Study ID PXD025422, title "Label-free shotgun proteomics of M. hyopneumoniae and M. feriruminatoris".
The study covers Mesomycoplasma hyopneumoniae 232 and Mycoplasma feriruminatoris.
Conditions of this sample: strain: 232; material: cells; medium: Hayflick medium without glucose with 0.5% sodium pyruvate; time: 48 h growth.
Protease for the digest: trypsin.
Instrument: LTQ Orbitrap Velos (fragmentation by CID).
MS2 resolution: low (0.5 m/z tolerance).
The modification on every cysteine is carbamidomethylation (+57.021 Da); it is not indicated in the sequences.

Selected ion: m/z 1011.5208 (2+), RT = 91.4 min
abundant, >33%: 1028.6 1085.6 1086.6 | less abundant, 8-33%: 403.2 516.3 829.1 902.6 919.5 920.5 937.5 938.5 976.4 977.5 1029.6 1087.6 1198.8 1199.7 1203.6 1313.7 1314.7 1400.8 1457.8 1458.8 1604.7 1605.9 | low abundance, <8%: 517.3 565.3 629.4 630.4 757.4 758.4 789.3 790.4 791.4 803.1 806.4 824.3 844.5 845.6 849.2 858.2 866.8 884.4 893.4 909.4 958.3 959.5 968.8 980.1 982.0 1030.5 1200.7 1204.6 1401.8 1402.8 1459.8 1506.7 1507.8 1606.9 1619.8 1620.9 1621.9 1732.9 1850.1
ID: AFAQFGSDLGPSSQLILDR, 0.99
Molecular formula: C90H140N24O29
Calculated mass: 2021.0218 Da
Share of listed intensity explained: 77%
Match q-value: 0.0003
Observed mass: 2021.027 Da
Order not fixed by the main ion series: A1-F2, A3-Q4, P11-S12, L17-R19
Ions assigned:
m/z 403.2: y3
m/z 516.3: y4
m/z 629.4: y5
m/z 757.4: y6
m/z 844.5: y7
m/z 1028.6: y9
m/z 1085.6: y10
m/z 1198.8: y11
m/z 1313.7: y12
m/z 1400.8: y13
m/z 1457.8: y14
m/z 1604.7: y15
m/z 803.1: y15++
m/z 902.6: y17++
m/z 565.3: b5
m/z 824.3: b8
m/z 937.5: b9
m/z 1506.7: b15
m/z 1619.8: b16
m/z 893.4: y17-H2O++
m/z 806.4: b8-H2O
m/z 919.5: b9-H2O
m/z 976.4: b10-H2O
m/z 909.4: a9
m/z 517.3: y4 iso1
m/z 630.4: y5 iso1
m/z 845.6: y7 iso1
m/z 938.5: b9 iso1
m/z 1029.6: y9 iso1
m/z 1086.6: y10 iso1
m/z 1199.7: y11 iso1
m/z 1314.7: y12 iso1
m/z 1401.8: y13 iso1
m/z 1458.8: y14 iso1
m/z 1507.8: b15 iso1
m/z 1605.9: y15 iso1
m/z 1620.9: b16 iso1